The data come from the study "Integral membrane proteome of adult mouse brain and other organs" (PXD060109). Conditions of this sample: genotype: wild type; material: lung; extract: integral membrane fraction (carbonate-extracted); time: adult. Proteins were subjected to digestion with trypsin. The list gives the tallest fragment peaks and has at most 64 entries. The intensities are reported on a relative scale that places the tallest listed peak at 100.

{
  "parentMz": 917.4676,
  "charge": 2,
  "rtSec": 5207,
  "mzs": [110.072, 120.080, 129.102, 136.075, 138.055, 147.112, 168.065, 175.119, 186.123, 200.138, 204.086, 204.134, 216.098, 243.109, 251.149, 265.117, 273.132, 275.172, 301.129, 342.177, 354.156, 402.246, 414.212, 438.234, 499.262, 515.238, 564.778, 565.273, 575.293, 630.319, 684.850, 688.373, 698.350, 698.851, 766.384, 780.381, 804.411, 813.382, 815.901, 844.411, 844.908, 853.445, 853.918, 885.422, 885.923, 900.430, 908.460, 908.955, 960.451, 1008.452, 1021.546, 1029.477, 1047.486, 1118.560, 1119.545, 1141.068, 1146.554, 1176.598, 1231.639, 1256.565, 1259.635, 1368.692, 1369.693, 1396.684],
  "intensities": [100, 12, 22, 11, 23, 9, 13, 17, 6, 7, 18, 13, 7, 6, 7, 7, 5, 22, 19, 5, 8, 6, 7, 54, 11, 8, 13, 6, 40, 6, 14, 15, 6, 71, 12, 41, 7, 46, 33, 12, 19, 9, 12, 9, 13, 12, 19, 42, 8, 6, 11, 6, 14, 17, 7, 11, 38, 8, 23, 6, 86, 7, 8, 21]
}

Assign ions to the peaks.
H immonium = 110.072; b11 = 1259.635; b12^2 = 698.851; y4 = 438.234; b7 = 813.382; p-NH3^2 = 908.955; b13^2 = 780.381; y5 = 575.293; b10 = 1146.554; b14^2 = 815.901; a11 = 1231.639; y3 = 275.172; y1-H2O = 129.102; b12 = 1396.684; int HY = 301.129; b15^2 13C = 844.908; p-H2O^2 = 908.460; y10-H2O = 1118.560; y6 = 688.373; b9 = 1047.486; y2 = 204.134; b10-H2O^2 = 564.778; F immonium = 120.080; b15^2 = 844.411; Y immonium = 136.075; y9 = 1021.546; b4 = 499.262; y1 = 147.112; b9-H2O^2 = 515.238; a12 13C = 1369.693; b8 = 960.451; a12 = 1368.692; y10-NH3 = 1119.545; int LHY = 414.212; int LH = 251.149; a2 = 200.138; b9-H2O = 1029.477; y2-H2O = 186.123; b6 = 698.350; b11^2 = 630.319; b10-NH3^2 = 565.273; int HY-CO = 273.132

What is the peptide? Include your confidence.
NLRDQADFSVLHYAGK
Reliability: firm

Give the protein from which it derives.
Myosin-14 (Myh14, Q6URW6), residues 591 to 606.

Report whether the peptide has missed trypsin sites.
1 skipped, after R3.